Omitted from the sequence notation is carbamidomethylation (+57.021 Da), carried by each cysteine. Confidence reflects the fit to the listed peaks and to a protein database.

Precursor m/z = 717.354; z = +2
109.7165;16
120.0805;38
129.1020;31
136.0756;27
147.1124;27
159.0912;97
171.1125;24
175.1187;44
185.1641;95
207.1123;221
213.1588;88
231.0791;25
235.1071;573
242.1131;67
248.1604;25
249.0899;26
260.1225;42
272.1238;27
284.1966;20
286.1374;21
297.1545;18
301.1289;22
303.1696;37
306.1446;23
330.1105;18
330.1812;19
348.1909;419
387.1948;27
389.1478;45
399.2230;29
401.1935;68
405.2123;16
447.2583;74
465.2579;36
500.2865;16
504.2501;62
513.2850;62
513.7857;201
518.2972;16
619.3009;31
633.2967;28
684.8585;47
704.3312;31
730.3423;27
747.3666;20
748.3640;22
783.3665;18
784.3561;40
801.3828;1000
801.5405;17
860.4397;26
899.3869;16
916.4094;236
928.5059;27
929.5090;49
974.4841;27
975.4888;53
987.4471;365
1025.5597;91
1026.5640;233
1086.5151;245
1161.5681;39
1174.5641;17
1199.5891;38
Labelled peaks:
  120.0805 imm(F)
  171.1125 VA internal
  175.1187 y1
  185.1641 IV-CO internal
  207.1123 a2
  213.1588 IV internal
  235.1071 b2
  284.1966 IVA internal
  286.1374 VAD internal
  330.1812 b3-H2O
  348.1909 b3
  399.2230 IVAD internal
  401.1935 y7++
  447.2583 b4
  500.2865 b5-H2O
  504.2501 y4
  518.2972 b5
  633.2967 y5
  704.3312 y6
  783.3665 y7-H2O
  784.3561 y7-NH3
  801.3828 y7
  899.3869 y8-NH3
  916.4094 y8
  987.4471 y9
  1086.5151 y10
  1199.5891 y11
Peptide candidates:
#1 SFIVADPAETNNR, 99%
Modified residues: none | Formula: C61H96N18O22 | Order taken from the database: S1-F2, T10-N12

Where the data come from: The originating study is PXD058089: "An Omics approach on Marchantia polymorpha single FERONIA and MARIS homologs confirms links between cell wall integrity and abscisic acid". The analysed material came from Marchantia polymorpha. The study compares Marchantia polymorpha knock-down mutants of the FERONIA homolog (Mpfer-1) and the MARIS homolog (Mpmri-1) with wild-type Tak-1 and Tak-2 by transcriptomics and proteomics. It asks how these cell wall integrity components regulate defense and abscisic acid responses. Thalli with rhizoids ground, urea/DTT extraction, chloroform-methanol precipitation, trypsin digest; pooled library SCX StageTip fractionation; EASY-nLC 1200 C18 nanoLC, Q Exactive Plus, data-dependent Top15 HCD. Recorded for this sample: run type: fraction series; material: thallus with rhizoids; pooled conditions: Tak-1, Tak-2, Mpfer-1, Mpmri-1; extract: strong cation exchange fractionation; fraction: SCX fraction 5. The protein sample was treated with trypsin for digestion. MS/MS on Q Exactive Plus, fragmentation by HCD.